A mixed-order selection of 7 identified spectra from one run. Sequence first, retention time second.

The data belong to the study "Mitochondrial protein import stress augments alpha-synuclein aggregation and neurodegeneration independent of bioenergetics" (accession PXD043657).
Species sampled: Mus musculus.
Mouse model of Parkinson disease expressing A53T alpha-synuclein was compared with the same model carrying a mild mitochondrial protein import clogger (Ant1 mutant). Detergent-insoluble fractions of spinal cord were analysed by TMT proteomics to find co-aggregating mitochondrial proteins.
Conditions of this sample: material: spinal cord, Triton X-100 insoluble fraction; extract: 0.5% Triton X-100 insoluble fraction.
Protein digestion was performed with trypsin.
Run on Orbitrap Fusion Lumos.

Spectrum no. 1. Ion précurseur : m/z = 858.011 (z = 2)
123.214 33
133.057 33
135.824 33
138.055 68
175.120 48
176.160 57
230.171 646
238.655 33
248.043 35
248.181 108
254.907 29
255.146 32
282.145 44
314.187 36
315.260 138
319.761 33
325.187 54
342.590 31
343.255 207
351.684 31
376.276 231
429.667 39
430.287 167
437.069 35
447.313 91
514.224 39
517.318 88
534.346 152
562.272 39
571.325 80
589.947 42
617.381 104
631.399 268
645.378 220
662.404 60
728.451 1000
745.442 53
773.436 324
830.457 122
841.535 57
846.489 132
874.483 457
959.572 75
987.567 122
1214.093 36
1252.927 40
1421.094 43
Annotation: 230.171: cleaved tag, 282.145: internal PPS, 315.260: a_1, 343.255: b_1, 376.276: y_1, 430.287: b_2, 447.313: y_2, 517.318: b_3, 534.346: y_3, 617.381: a_4, 631.399: y_4, 645.378: b_4, 728.451: y_5, 745.442: a_5, 773.436: b_5, 841.535: y_6, 846.489: a_6, 874.483: b_6, 959.572: a_7, 987.567: b_7
Call: [TMT6plex]-ISSQQTIPPSAK[TMT6plex]
Assignment confidence: confident
Elution time: 70.8 minutes

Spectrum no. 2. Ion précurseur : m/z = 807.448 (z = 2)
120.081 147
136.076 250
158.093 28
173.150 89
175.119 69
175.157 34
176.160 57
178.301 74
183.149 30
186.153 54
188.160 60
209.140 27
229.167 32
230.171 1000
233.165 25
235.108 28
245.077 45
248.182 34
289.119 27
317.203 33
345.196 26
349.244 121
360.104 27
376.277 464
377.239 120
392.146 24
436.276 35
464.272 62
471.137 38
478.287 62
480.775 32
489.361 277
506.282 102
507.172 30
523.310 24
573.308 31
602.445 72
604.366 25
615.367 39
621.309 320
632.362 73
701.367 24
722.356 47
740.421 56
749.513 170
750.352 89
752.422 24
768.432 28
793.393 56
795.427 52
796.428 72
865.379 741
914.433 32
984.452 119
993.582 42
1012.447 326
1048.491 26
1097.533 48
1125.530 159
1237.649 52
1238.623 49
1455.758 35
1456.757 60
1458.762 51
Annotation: 120.081: F immonium, 230.171: cleaved tag, 245.077: internal ED, 349.244: a_1, 360.104: internal DEN[Deamidated], 376.277: y_1, 377.239: b_1, 392.146: internal EN[Deamidated]F, 478.287: a_2, 489.361: y_2, 506.282: b_2, 507.172: internal DEN[Deamidated]F, 602.445: y_3, 621.309: b_3, 722.356: a_4, 749.513: y_4, 750.352: b_4, 865.379: b_5, 984.452: a_6, 993.582: y_6, 1012.447: b_6, 1097.533: a_7, 1125.530: b_7, 1237.649: y_8, 1238.623: b_8
Call: [TMT6plex]-FEDEN[Deamidated]FILK[TMT6plex]
Assignment confidence: confident
Elution time: 108.0 minutes

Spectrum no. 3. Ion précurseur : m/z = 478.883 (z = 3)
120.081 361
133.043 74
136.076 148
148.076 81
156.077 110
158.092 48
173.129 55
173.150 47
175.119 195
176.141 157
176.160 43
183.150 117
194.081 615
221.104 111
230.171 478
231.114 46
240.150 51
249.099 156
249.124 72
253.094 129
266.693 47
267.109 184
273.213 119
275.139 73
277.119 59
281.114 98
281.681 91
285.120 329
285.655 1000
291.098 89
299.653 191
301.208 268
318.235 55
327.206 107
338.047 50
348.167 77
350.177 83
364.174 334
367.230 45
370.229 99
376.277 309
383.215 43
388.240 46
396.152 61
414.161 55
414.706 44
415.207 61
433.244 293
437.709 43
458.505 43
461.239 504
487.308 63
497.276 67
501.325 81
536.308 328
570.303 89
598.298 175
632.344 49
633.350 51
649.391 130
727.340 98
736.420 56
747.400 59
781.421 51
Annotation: 120.081: F immonium, 133.043: C(cam) immonium, 230.171: cleaved tag, 267.109: y_2-H2O, 273.213: a_1, 285.120: y_2, 299.653: b_3 2+, 301.208: b_1, 364.174: b_4 2+, 396.152: y_3-H2O, 414.161: y_3, 433.244: a_2, 437.709: b_5 2+, 461.239: b_2, 570.303: a_3, 598.298: b_3, 727.340: b_4
Call: [TMT6plex]-AC[Carbamidomethyl]HEFFEHE
Assignment confidence: confident
Elution time: 52.9 minutes

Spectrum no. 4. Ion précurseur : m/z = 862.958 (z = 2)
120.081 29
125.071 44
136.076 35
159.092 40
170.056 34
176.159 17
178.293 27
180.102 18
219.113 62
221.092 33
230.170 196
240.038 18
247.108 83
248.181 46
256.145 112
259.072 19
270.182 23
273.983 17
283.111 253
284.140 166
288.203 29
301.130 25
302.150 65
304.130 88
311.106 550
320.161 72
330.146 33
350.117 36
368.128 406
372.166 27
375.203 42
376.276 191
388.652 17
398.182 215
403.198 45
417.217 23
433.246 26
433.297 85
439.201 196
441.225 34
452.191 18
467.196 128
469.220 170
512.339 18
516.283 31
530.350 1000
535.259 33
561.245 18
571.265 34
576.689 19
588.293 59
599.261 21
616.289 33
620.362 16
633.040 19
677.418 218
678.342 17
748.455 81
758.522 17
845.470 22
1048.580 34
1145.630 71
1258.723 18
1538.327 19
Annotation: 120.081: F immonium, 136.076: Y immonium, 159.092: W immonium, 219.113: internal AF, 221.092: internal YG, 230.170: cleaved tag, 247.108: b_2-CH4SO, 256.145: internal PW-CO, 270.182: internal GVL, 283.111: a_2, 284.140: internal PW, 301.130: internal WN, 302.150: internal FPG, 304.130: b_3-CH4SO, 311.106: b_2, 320.161: internal YGV, 350.117: b_3-H2O, 368.128: b_3, 372.166: internal WNA, 376.276: y_1, 398.182: internal PWN, 403.198: b_4-CH4SO, 433.246: internal YGVL, 433.297: y_2, 439.201: a_4, 467.196: b_4, 469.220: internal PWNA, 512.339: y_3-H2O, 516.283: y_7-NH3 2+, 530.350: y_3, 616.289: internal PWNAF, 677.418: y_4, 748.455: y_5, 845.470: y_6-NH3, 1048.580: y_7, 1145.630: y_8, 1258.723: y_9
Call: M[Oxidation]YGVLPWNAFPGK[TMT6plex]
Assignment confidence: confident
Elution time: 110.0 minutes

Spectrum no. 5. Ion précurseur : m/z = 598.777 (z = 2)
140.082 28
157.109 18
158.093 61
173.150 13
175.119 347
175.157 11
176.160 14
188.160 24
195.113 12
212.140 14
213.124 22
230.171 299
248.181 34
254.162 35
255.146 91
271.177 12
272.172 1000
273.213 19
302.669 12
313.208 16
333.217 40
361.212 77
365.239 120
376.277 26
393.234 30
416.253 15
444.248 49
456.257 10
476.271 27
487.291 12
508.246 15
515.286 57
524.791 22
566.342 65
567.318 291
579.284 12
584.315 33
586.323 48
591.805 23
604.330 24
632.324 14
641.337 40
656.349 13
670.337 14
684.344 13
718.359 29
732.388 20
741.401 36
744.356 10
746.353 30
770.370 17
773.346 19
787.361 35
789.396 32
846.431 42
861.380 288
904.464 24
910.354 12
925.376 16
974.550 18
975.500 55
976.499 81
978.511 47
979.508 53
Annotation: 157.109: y_1-H2O, 158.093: y_1-NH3, 175.119: y_1, 230.171: cleaved tag, 254.162: y_2-H2O, 255.146: y_2-NH3, 272.172: y_2, 333.217: a_1, 361.212: b_1, 444.248: b_2-CH4SO, 508.246: b_2, 515.286: b_3-CH4SO, 579.284: b_3, 586.323: b_4-CH4SO, 746.353: b_5-CH4SO, 861.380: b_6-CH4SO, 925.376: b_6
Call: [TMT6plex]-MM[Oxidation]AAC[Carbamidomethyl]DPR
Assignment confidence: probable
Elution time: 28.0 minutes

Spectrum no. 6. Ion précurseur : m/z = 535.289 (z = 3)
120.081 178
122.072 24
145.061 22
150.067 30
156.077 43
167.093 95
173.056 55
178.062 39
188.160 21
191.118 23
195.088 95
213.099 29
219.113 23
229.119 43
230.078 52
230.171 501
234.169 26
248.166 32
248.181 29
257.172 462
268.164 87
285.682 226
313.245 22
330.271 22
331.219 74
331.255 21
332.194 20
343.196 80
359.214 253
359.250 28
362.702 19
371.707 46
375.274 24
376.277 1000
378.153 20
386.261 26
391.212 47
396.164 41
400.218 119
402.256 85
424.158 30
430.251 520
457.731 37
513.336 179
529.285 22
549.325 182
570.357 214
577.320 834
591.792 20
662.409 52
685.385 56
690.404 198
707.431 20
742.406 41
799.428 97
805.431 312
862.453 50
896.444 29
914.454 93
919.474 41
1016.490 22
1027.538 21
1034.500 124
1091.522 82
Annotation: 120.081: F immonium, 145.061: internal N[Deamidated]G-CO, 167.093: internal GH-CO, 173.056: internal N[Deamidated]G, 191.118: internal AF-CO, 195.088: internal GH, 219.113: internal AF, 229.119: internal LN[Deamidated], 230.078: internal N[Deamidated]GG, 230.171: cleaved tag, 257.172: y_2 2+, 285.682: y_3 2+, 331.219: a_1, 343.196: y_4 2+, 359.214: b_1, 359.250: y_1-NH3, 362.702: y_5-H2O 2+, 371.707: y_5 2+, 376.277: y_1, 391.212: y_6-H2O 2+, 400.218: y_6 2+, 402.256: a_2, 430.251: b_2, 457.731: y_7 2+, 513.336: y_2, 529.285: prec-H2O 3+, 549.325: a_3, 570.357: y_3, 577.320: b_3, 662.409: a_4, 685.385: y_4, 690.404: b_4, 742.406: y_5, 799.428: y_6, 805.431: b_5, 862.453: b_6, 896.444: y_7-H2O, 914.454: y_7, 919.474: b_7, 1016.490: b_8-H2O, 1027.538: y_8, 1034.500: b_8, 1091.522: b_9
Call: [TMT6plex]-EAFLN[Deamidated]GGDGHK[TMT6plex]
Assignment confidence: confident
Elution time: 65.3 minutes

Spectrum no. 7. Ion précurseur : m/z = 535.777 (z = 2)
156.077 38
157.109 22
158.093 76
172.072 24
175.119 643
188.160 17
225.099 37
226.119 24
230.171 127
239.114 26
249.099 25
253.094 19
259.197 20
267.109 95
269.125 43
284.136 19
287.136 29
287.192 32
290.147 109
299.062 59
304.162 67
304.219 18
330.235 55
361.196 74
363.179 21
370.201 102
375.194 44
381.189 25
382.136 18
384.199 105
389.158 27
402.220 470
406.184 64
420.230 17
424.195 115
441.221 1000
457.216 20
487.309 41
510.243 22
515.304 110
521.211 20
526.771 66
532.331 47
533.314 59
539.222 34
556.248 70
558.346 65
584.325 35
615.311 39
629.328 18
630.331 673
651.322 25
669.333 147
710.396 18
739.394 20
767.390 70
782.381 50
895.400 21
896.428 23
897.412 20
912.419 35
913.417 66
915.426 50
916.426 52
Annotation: 157.109: y_1-H2O, 158.093: y_1-NH3, 175.119: y_1, 225.099: internal N[Deamidated]H-CO, 230.171: cleaved tag, 239.114: internal HE-CO, 249.099: internal HE-H2O, 253.094: internal N[Deamidated]H, 259.197: a_1, 267.109: internal HE, 287.136: y_2-NH3, 287.192: b_1, 304.162: y_2, 375.194: b_5-H2O 2+, 382.136: internal N[Deamidated]HE, 384.199: b_5 2+, 402.220: b_2, 424.195: y_3-NH3, 441.221: y_3, 487.309: a_3, 515.304: b_3, 526.771: prec-H2O 2+, 539.222: y_4-NH3, 556.248: y_4, 630.331: b_4, 651.322: y_5-H2O, 669.333: y_5, 739.394: a_5, 767.390: b_5, 896.428: b_6
Call: [TMT6plex]-GDIN[Deamidated]HER
Assignment confidence: confident
Elution time: 12.7 minutes